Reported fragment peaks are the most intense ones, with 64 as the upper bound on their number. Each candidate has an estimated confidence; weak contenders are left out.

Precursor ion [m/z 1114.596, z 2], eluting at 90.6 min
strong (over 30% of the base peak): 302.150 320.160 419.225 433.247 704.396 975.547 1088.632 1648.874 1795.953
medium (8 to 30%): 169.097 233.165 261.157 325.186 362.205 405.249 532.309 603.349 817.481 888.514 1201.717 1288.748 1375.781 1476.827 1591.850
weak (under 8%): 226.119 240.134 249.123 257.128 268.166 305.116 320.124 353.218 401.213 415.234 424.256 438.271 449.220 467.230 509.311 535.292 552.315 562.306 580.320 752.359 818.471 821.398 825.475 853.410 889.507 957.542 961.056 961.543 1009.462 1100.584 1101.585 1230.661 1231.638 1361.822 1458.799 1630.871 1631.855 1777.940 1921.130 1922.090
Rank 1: ATFIFGDTSSLLSALTALGTNK (prob. 0.99)
Molecular formula: C100H162N24O33
Calculated monoisotopic mass: 2227.1736 Da
Bond coverage: 18 of 21
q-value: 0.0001
Source protein: Multiple inositol polyphosphate phosphatase 1 (PSYICH_LOCUS9251, A0A9P0CY99)
Observed mass: 2227.177 Da
Labelled peaks: 249.12 [internal TF], 261.16 [y(2)], 302.15 [b(3)-H2O], 320.12 [internal FGD], 320.16 [b(3)], 362.21 [y(3)], 401.21 [y(4)-H2O], 405.25 [a(4)], 415.23 [b(4)-H2O], 419.23 [y(4)], 433.25 [b(4)], 532.31 [y(5)], 552.32 [a(5)], 562.31 [b(5)-H2O], 580.32 [b(5)], 603.35 [y(6)], 704.40 [y(7)], 752.36 [b(7)], 817.48 [y(8)], 853.41 [b(8)], 888.51 [y(9)], 957.54 [y(10)-H2O], 975.55 [y(10)], 1009.46 [b(10)-H2O], 1088.63 [y(11)], 1201.72 [y(12)], 1288.75 [y(13)], 1375.78 [y(14)], 1476.83 [y(15)], 1591.85 [y(16)], 1630.87 [y(17)-H2O], 1631.86 [y(17)-NH3], 1648.87 [y(17)], 1777.94 [y(18)-H2O], 1795.95 [y(18)]

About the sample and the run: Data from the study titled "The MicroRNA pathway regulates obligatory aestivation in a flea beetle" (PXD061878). The sample is from Psylliodes chrysocephalus. Experimental condition: material: whole body, adult females (pool of 4). Proteins were digested with trypsin. Precursors were fragmented using HCD; instrument: Q Exactive.